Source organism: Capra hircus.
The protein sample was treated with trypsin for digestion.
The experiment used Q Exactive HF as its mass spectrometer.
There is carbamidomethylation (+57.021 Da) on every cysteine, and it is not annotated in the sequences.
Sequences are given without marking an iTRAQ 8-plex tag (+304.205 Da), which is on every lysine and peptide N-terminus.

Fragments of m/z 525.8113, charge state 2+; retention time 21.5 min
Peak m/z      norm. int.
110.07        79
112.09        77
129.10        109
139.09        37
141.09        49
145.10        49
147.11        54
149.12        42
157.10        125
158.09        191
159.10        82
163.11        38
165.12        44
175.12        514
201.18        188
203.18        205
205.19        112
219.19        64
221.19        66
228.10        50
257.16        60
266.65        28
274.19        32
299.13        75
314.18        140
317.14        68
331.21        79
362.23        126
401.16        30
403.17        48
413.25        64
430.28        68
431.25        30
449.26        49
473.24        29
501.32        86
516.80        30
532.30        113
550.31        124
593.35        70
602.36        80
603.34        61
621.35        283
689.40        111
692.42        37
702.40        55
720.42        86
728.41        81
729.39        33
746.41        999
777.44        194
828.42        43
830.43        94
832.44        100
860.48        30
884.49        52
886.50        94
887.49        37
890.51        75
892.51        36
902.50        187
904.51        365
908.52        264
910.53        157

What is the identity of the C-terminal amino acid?
Residue: arginine (R).

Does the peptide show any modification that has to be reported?
Modifications to report: none.

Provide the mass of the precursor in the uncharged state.
The m/z less the proton mass (1.00728), all multiplied by 2, is 1049.608 Da.

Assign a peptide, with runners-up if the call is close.
GSTAVGVR (prob. 0.99)

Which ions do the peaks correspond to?
175.12 is y1, 621.35 is b4, 777.44 is b6, 158.09 is y1-NH3, 314.18 is y3-NH3, 362.23 is b1, 550.31 is b3, 532.30 is b3-H2O, 689.40 is y7, 720.42 is b5, 501.32 is y5, 602.36 is y6, 331.21 is y3, 112.09 is immonium R-NH3, 593.35 is a4, 430.28 is y4, 413.25 is y4-NH3, 603.34 is b4-H2O, 257.16 is y2-NH3, 702.40 is b5-H2O, 449.26 is b2, 274.19 is y2, 516.80 is prec-H2O 2+, 431.25 is b2-H2O

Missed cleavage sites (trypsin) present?
No.